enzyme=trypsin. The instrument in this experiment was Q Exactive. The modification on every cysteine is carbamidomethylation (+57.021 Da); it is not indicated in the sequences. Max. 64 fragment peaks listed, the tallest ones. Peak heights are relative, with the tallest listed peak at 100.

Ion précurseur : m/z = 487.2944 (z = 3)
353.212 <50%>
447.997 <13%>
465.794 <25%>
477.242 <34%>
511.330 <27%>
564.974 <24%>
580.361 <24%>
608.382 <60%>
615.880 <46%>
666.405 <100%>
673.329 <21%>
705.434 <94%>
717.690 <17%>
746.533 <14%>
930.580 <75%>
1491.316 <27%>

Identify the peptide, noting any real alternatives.
GATATKPKPPPIGPK
Posterior probability: 99%

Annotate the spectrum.
511.330 [y5+], 608.382 [y6+ +P], 705.434 [y7+ +P], 353.212 [y7++], 930.580 [y9+ +PK], 465.794 [y9++], 580.361 [y11++ +TK], 615.880 [y12++ +A], 666.405 [y13++ +T]

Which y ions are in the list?
y5, y6, y7, y9, y11, y12 and y13.